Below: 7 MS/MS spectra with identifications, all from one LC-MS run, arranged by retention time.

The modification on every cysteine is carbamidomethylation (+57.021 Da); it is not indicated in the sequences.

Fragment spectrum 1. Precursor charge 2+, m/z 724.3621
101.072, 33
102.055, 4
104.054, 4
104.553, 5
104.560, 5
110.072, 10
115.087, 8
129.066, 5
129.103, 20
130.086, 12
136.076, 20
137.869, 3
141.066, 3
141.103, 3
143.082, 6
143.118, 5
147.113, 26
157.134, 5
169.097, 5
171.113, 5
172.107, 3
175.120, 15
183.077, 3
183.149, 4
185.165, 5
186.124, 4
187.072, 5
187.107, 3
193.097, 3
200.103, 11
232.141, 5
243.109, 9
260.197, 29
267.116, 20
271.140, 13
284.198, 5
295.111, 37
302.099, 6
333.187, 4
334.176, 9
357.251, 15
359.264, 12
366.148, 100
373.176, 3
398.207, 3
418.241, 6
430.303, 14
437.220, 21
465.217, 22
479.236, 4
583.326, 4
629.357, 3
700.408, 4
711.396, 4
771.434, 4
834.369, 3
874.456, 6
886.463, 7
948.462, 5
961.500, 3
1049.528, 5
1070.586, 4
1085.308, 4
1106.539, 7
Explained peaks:
m/z 175.120: y1
m/z 232.141: y2
m/z 333.187: y3
m/z 711.396: y6
m/z 874.456: y7
m/z 243.109: b3
m/z 101.072: imm(Q)
m/z 104.054: imm(M)
m/z 110.072: imm(H)
m/z 136.076: imm(Y)
Possible peptides: {"GGQAM[+15.9949]IYQHITGR": "90%"}
Chemical formula: C61H98N20O19S | Explained intensity: 17% | Source protein: N-acetyltransferase YedL (L490_2005, A0ABR4RB38) | Organism: Bordetella bronchiseptica | Measured neutral mass: 1446.710 Da

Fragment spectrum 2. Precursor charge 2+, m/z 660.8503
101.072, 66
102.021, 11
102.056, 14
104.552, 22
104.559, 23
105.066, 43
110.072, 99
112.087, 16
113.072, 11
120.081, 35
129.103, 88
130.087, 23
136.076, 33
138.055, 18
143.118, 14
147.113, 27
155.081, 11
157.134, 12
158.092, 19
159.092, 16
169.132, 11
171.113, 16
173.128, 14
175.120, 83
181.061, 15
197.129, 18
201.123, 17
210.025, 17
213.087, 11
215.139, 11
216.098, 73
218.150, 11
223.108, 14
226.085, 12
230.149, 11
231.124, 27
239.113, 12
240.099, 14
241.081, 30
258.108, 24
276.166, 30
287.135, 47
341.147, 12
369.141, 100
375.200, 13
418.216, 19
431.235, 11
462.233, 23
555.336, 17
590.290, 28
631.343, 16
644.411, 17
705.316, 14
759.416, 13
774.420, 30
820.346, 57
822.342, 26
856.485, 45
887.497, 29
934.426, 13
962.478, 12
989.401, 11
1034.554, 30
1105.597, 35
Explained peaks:
m/z 147.113: y1
m/z 774.420: y6
m/z 887.497: y7
m/z 1034.554: y8
m/z 1105.597: y9
m/z 216.098: b2
m/z 287.135: b3
m/z 129.103: y1-H2O
m/z 130.087: y1-NH3
m/z 101.072: imm(Q)
m/z 102.056: imm(E)
m/z 112.087: imm(R-NH3)
m/z 120.081: imm(F)
Possible peptides: {"SQAFIDNRLEK": "99%"}
Chemical formula: C57H93N17O19 | Explained intensity: 30% | Source protein: Chaperone SurA (surA, Q7WG19) | Organism: Bordetella bronchiseptica | Measured neutral mass: 1319.686 Da
Looks chimeric with: QEQIDDQGETR, charge 2, m/z 659.80; its peaks: y1 175.120, b2 258.108, y2 276.166, y4 462.233, y5 590.290, y6 705.316, y7 820.346

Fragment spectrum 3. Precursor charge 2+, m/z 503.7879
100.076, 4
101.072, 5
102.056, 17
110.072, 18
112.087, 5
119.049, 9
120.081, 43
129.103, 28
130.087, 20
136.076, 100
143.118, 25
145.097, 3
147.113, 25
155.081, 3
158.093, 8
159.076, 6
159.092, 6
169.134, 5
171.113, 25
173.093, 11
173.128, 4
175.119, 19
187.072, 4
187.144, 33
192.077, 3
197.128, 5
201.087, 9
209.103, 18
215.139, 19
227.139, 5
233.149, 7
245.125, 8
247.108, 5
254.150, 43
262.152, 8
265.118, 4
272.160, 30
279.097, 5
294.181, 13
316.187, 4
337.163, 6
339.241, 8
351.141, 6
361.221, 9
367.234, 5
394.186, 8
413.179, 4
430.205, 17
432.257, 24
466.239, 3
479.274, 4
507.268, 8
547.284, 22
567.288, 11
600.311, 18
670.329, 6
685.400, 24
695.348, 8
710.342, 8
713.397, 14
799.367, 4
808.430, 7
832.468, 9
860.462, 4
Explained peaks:
m/z 147.113: y1
m/z 294.181: y2
m/z 430.205: b4
m/z 600.311: b6
m/z 713.397: b7
m/z 860.462: b8
m/z 129.103: y1-H2O
m/z 130.087: y1-NH3
m/z 413.179: b4-NH3
m/z 685.400: a7
m/z 832.468: a8
m/z 112.087: imm(R-NH3)
m/z 120.081: imm(F)
Possible peptides: {"RTGDIGLFK": "99%"}
Chemical formula: C45H75N13O13 | Explained intensity: 27% | Source protein: Alanine--tRNA ligase (alaS, Q7WHL6) | Organism: Bordetella bronchiseptica | Measured neutral mass: 1005.561 Da
Looks chimeric with: AHQGLYEYDAVSR, charge 3, m/z 503.58; its peaks: y1 175.119, b2 209.103, y2 262.152, b3 337.163, y3 361.221, b4 394.186, y4 432.257, b5 507.268, y5 547.284, b6 670.329, y6 710.342

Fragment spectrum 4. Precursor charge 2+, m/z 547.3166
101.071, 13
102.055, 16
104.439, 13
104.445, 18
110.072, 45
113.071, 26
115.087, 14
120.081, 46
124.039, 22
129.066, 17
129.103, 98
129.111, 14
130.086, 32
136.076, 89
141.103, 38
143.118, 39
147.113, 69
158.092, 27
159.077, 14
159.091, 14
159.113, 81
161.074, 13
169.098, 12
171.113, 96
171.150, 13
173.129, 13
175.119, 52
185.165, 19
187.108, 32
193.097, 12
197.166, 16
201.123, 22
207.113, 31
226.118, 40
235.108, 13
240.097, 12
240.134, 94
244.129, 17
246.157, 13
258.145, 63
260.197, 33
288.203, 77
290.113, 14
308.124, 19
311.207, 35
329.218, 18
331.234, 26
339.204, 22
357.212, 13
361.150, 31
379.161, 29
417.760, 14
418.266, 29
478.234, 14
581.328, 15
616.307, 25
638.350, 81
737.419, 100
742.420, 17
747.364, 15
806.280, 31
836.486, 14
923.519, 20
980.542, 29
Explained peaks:
m/z 147.113: y1
m/z 260.197: y2
m/z 331.234: y3
m/z 418.266: y4
m/z 581.328: y5
m/z 638.350: y6
m/z 737.419: y7
m/z 836.486: y8
m/z 923.519: y9
m/z 980.542: y10
m/z 171.113: b2
m/z 258.145: b3
m/z 357.212: b4
m/z 129.103: y1-H2O
m/z 130.086: y1-NH3
m/z 240.134: b3-H2O
m/z 339.204: b4-H2O
m/z 143.118: a2
m/z 329.218: a4
m/z 159.077: int. SA
m/z 159.113: int. SV-CO
m/z 169.098: int. SV-H2O
m/z 187.108: int. SV
m/z 226.118: int. GSV-H2O
m/z 244.129: int. GSV
m/z 290.113: int. GYS-H2O
m/z 308.124: int. GYS
m/z 379.161: int. GYSA
m/z 136.076: imm(Y)
Possible peptides: {"LGSVVGYSAIK": "99%"}
Chemical formula: C50H84N12O15 | Explained intensity: 60% | Source protein: Receptor family ligand-binding protein (L490_1548, A0ABR4R950) | Organism: Bordetella bronchiseptica | Measured neutral mass: 1092.619 Da

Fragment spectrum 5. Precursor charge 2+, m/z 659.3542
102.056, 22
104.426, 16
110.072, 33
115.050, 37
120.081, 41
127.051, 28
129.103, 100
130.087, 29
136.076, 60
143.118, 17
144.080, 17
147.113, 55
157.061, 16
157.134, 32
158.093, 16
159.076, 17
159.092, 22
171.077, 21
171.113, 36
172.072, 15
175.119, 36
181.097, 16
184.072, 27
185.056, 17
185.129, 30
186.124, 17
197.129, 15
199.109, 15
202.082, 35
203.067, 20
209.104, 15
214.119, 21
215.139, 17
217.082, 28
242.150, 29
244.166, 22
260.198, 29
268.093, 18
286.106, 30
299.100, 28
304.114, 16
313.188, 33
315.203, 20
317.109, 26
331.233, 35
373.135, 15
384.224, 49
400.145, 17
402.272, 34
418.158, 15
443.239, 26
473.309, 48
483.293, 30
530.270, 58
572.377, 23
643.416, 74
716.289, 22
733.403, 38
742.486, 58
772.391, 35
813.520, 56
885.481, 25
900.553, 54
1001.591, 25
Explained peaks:
m/z 147.113: y1
m/z 260.198: y2
m/z 331.233: y3
m/z 402.272: y4
m/z 473.309: y5
m/z 572.377: y6
m/z 643.416: y7
m/z 742.486: y8
m/z 813.520: y9
m/z 900.553: y10
m/z 115.050: b2
m/z 202.082: b3
m/z 317.109: b4
m/z 418.158: b5
m/z 129.103: y1-H2O
m/z 130.087: y1-NH3
m/z 184.072: b3-H2O
m/z 299.100: b4-H2O
m/z 400.145: b5-H2O
m/z 214.119: int. AAA
m/z 242.150: int. AVA
m/z 286.106: int. SDT-H2O
m/z 304.114: int. SDT
m/z 313.188: int. AVAA
Possible peptides: {"GGSDTSAVAVAAAIK": "99%"}
Chemical formula: C55H96N16O21 | Explained intensity: 47% | Source protein: Aspartokinase (L490_1512, A0ABR4R9W2) | Organism: Bordetella bronchiseptica | Measured neutral mass: 1316.694 Da

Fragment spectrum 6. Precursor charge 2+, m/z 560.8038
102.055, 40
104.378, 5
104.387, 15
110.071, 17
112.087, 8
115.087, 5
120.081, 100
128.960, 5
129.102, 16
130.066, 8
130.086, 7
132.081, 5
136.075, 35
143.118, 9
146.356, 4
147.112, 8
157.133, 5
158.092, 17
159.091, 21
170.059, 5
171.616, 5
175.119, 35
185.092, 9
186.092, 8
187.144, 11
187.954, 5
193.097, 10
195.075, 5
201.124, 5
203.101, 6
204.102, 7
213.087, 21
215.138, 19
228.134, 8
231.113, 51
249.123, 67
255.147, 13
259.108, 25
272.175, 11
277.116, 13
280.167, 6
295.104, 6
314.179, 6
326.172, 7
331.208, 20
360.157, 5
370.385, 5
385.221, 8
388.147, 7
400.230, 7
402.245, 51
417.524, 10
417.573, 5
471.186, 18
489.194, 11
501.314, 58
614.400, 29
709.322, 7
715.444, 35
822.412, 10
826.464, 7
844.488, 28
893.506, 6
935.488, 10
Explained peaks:
m/z 175.119: y1
m/z 331.208: y3
m/z 402.245: y4
m/z 501.314: y5
m/z 614.400: y6
m/z 715.444: y7
m/z 844.488: y8
m/z 277.116: b2
m/z 158.092: y1-NH3
m/z 314.179: y3-NH3
m/z 385.221: y4-NH3
m/z 259.108: b2-H2O
m/z 388.147: b3-H2O
m/z 489.194: b4-H2O
m/z 102.055: a1
m/z 249.123: a2
m/z 187.144: int. TL-CO
m/z 215.138: int. TL
m/z 228.134: int. VAG
m/z 112.087: imm(R-NH3)
m/z 120.081: imm(F)
Possible peptides: {"EFETLVAGVR": "99%"}
Chemical formula: C50H81N13O16 | Explained intensity: 58% | Source protein: Hydantoinase B/oxoprolinase (L490_2794, A0ABR4RJK1) | Organism: Bordetella bronchiseptica | Measured neutral mass: 1119.593 Da

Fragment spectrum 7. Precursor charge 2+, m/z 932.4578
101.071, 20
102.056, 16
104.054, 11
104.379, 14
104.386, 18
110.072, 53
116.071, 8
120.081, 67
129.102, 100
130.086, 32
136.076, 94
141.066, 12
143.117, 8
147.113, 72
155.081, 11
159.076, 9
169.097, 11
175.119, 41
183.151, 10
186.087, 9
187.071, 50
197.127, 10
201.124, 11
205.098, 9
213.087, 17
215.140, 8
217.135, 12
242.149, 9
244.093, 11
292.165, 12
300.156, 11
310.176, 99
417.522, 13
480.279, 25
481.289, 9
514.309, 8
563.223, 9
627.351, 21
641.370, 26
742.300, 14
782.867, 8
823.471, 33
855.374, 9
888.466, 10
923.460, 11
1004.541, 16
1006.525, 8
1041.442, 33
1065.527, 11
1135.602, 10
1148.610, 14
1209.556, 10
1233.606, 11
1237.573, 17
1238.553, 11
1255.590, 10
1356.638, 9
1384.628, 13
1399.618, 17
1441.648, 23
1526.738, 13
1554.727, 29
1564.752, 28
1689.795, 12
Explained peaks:
m/z 147.113: y1
m/z 310.176: y2
m/z 480.279: y4
m/z 627.351: y5
m/z 823.471: y7
m/z 1564.752: y13
m/z 187.071: b2
m/z 300.156: b3
m/z 1041.442: b9
m/z 1237.573: b11
m/z 1384.628: b12
m/z 1441.648: b13
m/z 1554.727: b14
m/z 129.102: y1-H2O
m/z 130.086: y1-NH3
m/z 292.165: y2-H2O
m/z 159.076: a2
m/z 1356.638: a12
m/z 1526.738: a14
m/z 923.460: prec-H2O²⁺
m/z 197.127: int. PV
m/z 205.098: int. FG
m/z 213.087: int. PD
m/z 742.300: int. PDEERD
m/z 102.056: imm(E)
m/z 120.081: imm(F)
m/z 136.076: imm(Y)
Possible peptides: {"GELPDEERDPVFGLYK": "99%"}
Chemical formula: C84H126N20O28 | Explained intensity: 64% | Source protein: Adenosine 5'-phosphosulfate reductase (cysH, A0ABR4R9Q0) | Organism: Bordetella bronchiseptica | Measured neutral mass: 1862.901 Da

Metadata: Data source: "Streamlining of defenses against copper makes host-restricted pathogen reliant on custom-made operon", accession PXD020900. The sample under study is from Bordetella bronchiseptica. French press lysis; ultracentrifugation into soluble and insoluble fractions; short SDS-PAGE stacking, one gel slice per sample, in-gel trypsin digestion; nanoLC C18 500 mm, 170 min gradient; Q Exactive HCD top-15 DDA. Sample conditions: material: cells; medium: Stainer-Scholte medium. Proteins were cut into peptides with trypsin. The mass spectrometer was Q Exactive.